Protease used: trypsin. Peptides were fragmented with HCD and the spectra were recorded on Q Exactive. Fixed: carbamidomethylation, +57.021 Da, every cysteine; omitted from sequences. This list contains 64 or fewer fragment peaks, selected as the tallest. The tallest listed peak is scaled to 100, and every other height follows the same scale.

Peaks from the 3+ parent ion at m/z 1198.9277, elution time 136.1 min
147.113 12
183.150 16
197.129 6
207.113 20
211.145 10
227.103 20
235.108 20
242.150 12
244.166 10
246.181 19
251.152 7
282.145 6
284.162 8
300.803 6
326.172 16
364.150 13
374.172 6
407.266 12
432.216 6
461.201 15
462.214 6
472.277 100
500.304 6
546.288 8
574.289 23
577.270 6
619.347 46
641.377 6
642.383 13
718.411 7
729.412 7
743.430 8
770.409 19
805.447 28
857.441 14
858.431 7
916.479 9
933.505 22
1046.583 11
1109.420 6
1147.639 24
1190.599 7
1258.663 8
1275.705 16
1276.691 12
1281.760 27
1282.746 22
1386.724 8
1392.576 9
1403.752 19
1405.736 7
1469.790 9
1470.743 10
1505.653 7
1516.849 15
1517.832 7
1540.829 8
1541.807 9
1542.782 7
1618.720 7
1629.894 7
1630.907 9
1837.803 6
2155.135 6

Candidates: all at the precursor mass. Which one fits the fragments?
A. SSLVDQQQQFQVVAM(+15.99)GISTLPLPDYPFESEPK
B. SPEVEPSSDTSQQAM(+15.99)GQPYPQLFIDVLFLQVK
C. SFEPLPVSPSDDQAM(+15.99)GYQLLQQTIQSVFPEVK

The answer is C. How many b and y ions match? 2 for A, 3 for B and 19 for C.

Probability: 0.99
Fragment annotation: 472.28 y4 | 619.35 y5 | 805.45 y7 | 1147.64 y10 | 574.29 b5 | 933.51 y8 | 235.11 b2 | 227.10 int(EP) | 207.11 a2 | 246.18 y2 | 1403.75 y12 | 770.41 b7 | 183.15 int(PL-CO) | 1275.71 y11 | 326.17 int(PEV) | 1516.85 y13 | 461.20 b4 | 857.44 b8 | 364.15 b3 | 407.27 int(PLPV) | 147.11 y1 | 242.15 int(QL) | 1046.58 y9 | 211.15 int(PL) | 916.48 y8-NH3 | 1386.72 y12-NH3 | 284.16 int(PVS) | 1258.66 y11-NH3 | 718.41 y6 | 374.17 int(FEP) | 197.13 int(PV) | 1837.80 b17